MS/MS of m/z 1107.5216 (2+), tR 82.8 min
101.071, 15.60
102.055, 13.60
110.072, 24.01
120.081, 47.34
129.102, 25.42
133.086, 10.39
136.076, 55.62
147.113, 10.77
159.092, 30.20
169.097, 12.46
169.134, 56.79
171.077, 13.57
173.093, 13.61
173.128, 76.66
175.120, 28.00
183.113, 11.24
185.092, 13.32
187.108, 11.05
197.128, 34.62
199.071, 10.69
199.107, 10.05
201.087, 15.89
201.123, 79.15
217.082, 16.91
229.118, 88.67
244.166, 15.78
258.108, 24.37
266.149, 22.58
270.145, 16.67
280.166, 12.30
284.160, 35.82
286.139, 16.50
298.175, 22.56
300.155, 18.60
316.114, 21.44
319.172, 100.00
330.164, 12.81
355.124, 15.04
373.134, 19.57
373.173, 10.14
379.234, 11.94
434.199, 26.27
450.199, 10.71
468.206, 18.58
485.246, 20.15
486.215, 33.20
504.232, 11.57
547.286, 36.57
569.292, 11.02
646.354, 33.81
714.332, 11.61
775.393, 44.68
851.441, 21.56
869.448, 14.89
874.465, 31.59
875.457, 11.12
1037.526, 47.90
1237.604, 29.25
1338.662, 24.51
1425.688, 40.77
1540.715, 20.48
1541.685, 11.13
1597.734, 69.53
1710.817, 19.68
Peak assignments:
  175.120 y1
  319.172 y3
  434.199 y4
  547.286 y5
  646.354 y6
  775.393 y7
  874.465 y8
  1037.526 y9
  1237.604 y11
  1338.662 y12
  1425.688 y13
  1540.715 y14
  1597.734 y15
  1710.817 y16
  229.118 b2
  330.164 b3
  504.232 b5
  486.215 b5-H2O
  201.123 a2
  173.093 int EA-CO
  199.071 int DT-H2O
  201.087 int EA
  217.082 int DT
  286.139 int LGD
  373.173 int SLGD
  102.055 imm(E)
  136.076 imm(Y)
Candidates: {"IDTSSLGDSTEAYVEVLDGSR": "very strong, 99%"}
Modified residues: none | Chemical formula: C92H148N24O39 | Monoisotopic mass: 2213.0336 Da | Mass error: -2.2 ppm | Intensity explained: 55% | Precursor neutral mass: 2213.029 Da

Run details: The sample originates from Drosophila melanogaster. The proteins had been digested by trypsin. Spectra were recorded on Q Exactive using HCD fragmentation.